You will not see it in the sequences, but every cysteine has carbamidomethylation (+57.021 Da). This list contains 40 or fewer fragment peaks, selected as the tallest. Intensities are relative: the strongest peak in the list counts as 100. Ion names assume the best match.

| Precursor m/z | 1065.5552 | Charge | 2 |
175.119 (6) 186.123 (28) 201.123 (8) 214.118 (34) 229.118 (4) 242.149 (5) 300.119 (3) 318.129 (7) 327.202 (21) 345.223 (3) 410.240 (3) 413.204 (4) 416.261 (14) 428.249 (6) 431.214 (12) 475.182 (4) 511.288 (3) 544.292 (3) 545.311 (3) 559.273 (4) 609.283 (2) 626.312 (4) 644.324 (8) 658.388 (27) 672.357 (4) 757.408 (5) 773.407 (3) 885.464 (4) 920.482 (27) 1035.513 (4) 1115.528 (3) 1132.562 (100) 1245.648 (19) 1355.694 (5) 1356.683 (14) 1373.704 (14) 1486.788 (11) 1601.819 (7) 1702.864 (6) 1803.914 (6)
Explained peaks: y1 +R = 175.119 | y3 +GI = 345.223 | y4 +A = 416.261 | y6 +LE = 658.388 | y7 +D = 773.407 | y8 +F = 920.482 | y9 +D = 1035.513 | y10 +P = 1132.562 | y11 +I = 1245.648 | y12 +Q = 1373.704 | y13 +I = 1486.788 | y14 +D = 1601.819 | y15 +T = 1702.864 | y16 +T = 1803.914 | b2 +NV = 214.118 | b3 +I = 327.202 | b4 +T = 428.249 | b6 +TD = 644.324 | b7 +I = 757.408 | b8 +Q = 885.464 | y10-NH3 = 1115.528 | y12-H2O = 1355.694 | y12-NH3 = 1356.683 | b4-H2O = 410.240 | b5-H2O = 511.288 | b6-H2O = 626.312 | a2 = 186.123 | DI-CO internal = 201.123 | DI internal = 229.118 | IQ internal = 242.149 | TTD-H2O internal = 300.119 | TTD internal = 318.129 | ITTD internal = 431.214 | PDFD internal = 475.182
Possible peptides:
1. NVITTDIQIPDFDLEAGIR: high, 99%
Modifications: none | Elemental formula: C94H152N24O32 | Share of listed intensity explained: 95% | Cleavages seen: 15 of 18 | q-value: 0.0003 | Measured neutral mass: 2129.096 Da | Order taken from the database: N1-V2, L14-E15, G17-I18

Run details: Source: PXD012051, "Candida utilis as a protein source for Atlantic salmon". The sample was obtained from Salmo salar. Atlantic salmon were fed a fishmeal control diet or diets with soybean meal and/or Candida utilis yeast to study distal intestine responses and plasma proteome changes. Plasma from four fish per diet (fishmeal, soybean meal, soybean meal plus 200 g/kg C. utilis, fishmeal plus 200 g/kg C. utilis) was sampled after 30 days of feeding and analysed by label-free proteomics. Sample conditions: material: blood plasma. Proteins were proteolysed with trypsin. The mass spectrometer used for acquisition was Q Exactive.